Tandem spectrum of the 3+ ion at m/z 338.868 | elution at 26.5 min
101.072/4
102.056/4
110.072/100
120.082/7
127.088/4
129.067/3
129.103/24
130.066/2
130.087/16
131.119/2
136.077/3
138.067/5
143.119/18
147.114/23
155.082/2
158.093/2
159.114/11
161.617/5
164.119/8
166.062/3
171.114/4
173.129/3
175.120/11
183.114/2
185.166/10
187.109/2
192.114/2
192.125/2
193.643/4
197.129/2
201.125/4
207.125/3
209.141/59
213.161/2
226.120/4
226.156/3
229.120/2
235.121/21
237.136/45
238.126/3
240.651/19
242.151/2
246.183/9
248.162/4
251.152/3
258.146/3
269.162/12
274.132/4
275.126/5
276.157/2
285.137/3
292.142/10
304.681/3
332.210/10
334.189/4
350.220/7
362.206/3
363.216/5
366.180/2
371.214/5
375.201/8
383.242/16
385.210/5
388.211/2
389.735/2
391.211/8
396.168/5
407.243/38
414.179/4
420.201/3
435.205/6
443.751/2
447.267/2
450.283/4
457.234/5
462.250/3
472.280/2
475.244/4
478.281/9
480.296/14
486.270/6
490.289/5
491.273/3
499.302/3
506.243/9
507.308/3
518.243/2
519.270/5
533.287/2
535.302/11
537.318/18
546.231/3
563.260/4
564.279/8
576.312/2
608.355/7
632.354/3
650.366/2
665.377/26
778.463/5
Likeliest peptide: HVLGAGPHVK 99%
Modified residues: none
Formula: C46H75N15O11
Calculated mass: 1013.5770 Da
Intensity explained: 72%
Backbone bonds with an ion: 8 of 9
Protein match: Cytochrome b-c1 complex subunit 2, mitochondrial (UQCRC2, P22695)
Location: 291-300
Protein's organism: Homo sapiens
Precursor neutral mass: 1013.582 Da
Order not fixed by the main ion series: H1-V2
Assigned peaks: 147.114 -> y1 +K, 246.183 -> y2 +V, 383.242 -> y3 +H, 192.125 -> y3^2, 480.296 -> y4 +P, 240.651 -> y4^2, 537.318 -> y5 +G, 269.162 -> y5^2, 608.355 -> y6 +A, 304.681 -> y6^2, 665.377 -> y7 +G, 778.463 -> y8 +L, 389.735 -> y8^2, 237.136 -> b2 +HV, 350.220 -> b3 +L, 407.243 -> b4 +G, 478.281 -> b5 +A, 535.302 -> b6 +G, 632.354 -> b7 +P, 385.210 -> b8^2 +H, 129.103 -> y1-18, 130.087 -> y1-17, 332.210 -> b3-18, 209.141 -> a2, 450.283 -> a5, 507.308 -> a6, 101.072 -> int GA-28, 127.088 -> int GP-28, 129.067 -> int GA, 143.119 -> int LG-28, 155.082 -> int GP, 171.114 -> int LG, 185.166 -> int VL-28, 207.125 -> int PH-28, 213.161 -> int VL, 226.120 -> int AGP, 235.121 -> int PH, 242.151 -> int LGA, 292.142 -> int GPH, 334.189 -> int PHV, 391.211 -> int GPHV, 110.072 -> immonium H

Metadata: Sample organism: Homo sapiens. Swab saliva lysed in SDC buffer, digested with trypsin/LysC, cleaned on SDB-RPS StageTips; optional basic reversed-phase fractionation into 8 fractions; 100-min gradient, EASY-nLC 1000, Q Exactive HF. Sample conditions: material: saliva; clinical group: healthy; fraction: 1. Ions fragmented via HCD.